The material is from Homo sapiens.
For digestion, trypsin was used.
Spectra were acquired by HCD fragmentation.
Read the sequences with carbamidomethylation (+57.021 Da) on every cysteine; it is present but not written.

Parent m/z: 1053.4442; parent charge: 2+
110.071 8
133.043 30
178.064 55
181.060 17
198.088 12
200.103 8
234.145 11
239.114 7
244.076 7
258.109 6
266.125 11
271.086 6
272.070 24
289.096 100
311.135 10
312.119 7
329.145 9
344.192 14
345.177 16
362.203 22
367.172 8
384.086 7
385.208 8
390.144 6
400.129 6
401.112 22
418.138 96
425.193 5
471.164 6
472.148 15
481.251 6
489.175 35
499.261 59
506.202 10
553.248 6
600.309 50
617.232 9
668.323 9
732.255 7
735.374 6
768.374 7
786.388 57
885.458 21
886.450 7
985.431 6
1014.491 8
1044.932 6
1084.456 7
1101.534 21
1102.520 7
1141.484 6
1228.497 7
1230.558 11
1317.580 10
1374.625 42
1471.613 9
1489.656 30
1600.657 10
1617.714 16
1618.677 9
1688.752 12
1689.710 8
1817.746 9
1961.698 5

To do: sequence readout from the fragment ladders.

With a charge of 2+, the precursor at m/z 1053.4442 amounts to 2104.874 Da as a neutral molecule.

From a start of water plus a proton (19.018), the y ions read from the C-terminal end:
y2 234.145: +215.127 = a gap that may be K + S (this step gives no order)
y3 362.203: +128.058 = Q
y4 499.261: +137.058 = H
y5 600.309: +101.048 = T
y6 786.388: +186.079 = W
y7 885.458: +99.070 = V
y8 1014.491: +129.033 = E
y9 1101.534: +87.043 = S
y10 1230.558: +129.024 = E
y12 1374.625: +144.067 = a gap that may be G + S (this step gives no order)
y13 1489.656: +115.031 = a gap consistent with D
y14 1617.714: +128.058 = Q
y15 1688.752: +71.038 = A
MH+ - last y ion: 417.13 = an unread stretch

b series | from N-terminus | start H+ (1.007):
b2 289.096: +288.089 = a gap that may be C(+57.02) + Q (this step gives no order)
b3 418.138: +129.042 = E
b4 489.175: +71.037 = A
b5 617.232: +128.057 = Q
b6 732.255: +115.023 = a gap consistent with D

The steps fix <288.089>EAQ<115.023><144.067>ESEVWTHQ<215.127>, where a mass stands for residues that they leave open.

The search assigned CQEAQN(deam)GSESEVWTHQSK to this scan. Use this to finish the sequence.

Gap 288.089 -> C(cam)Q (288.089)
Gap 115.023 -> N(deam) (115.027)
Gap 144.067 -> GS (144.053)
Gap 215.127 -> SK (215.127)
The peptide's calculated mass is 2104.876 Da.

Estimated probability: 99%
Marked peaks: immonium H (110.071), a1 (133.043), internal-AQ (200.103), y2 (234.145), internal-TH (239.114), internal-QE (258.109), internal-HQ (266.125), b2-H2O (271.086), b2-NH3 (272.070), b2 (289.096), internal-QEA-H2O (311.135), internal-QEA (329.145), y3-H2O (344.192), y3-NH3 (345.177), y3 (362.203), internal-THQ (367.172), a3 (390.144), b3-H2O (400.129), b3-NH3 (401.112), b3 (418.138), internal-WTH (425.193), b4-H2O (471.164), b4-NH3 (472.148), y4-H2O (481.251), b4 (489.175), y4 (499.261), internal-WTHQ (553.248), y5 (600.309), b5 (617.232), b6 (732.255), y6-H2O (768.374), y6 (786.388), y7 (885.458), y8 (1014.491), prec-NH3(2+) (1044.932), y9 (1101.534), y10 (1230.558), y12 (1374.625), y13 (1489.656), y14 (1617.714), y15 (1688.752)